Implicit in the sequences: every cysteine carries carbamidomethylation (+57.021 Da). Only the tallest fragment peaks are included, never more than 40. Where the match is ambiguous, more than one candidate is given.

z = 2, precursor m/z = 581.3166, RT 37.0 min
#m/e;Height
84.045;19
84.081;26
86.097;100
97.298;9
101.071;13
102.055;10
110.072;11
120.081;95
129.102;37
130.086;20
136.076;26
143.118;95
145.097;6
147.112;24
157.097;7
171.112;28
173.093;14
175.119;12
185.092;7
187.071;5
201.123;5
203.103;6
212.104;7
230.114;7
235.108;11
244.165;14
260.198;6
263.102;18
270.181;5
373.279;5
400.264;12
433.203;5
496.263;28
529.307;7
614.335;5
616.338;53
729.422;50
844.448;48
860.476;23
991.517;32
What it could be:
1. GIFDLSERPK (prob. 99%)
Mods: none
Chemical formula: C52H84N14O16
Calculated mass: 1160.6190 Da
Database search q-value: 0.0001
From protein: Glucose-6-phosphate 1-dehydrogenase (TGGT1_278830, S7UZN8)
Protein positions: 62-71
Measured neutral mass: 1160.619 Da
Residues whose order the peaks leave open: G1-I2
Ions assigned: 147.11 [y1+], 244.17 [y2+], 400.26 [y3+], 529.31 [y4+], 616.34 [y5+], 729.42 [y6+], 844.45 [y7+], 991.52 [y8+], 496.26 [y8++], 171.11 [b2+], 433.20 [b4+], 129.10 [y1-H2O+], 130.09 [y1-NH3+], 143.12 [a2+], 201.12 [internal-LS], 235.11 [internal-FD-CO], 263.10 [internal-FD], 84.05 [immonium E-H2O], 84.08 [immonium K-NH3], 86.10 [immonium L/I], 102.06 [immonium E], 120.08 [immonium F]

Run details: Sampled organism(s): Toxoplasma gondii GT1. Digestion was done with trypsin. Run on Q Exactive Plus.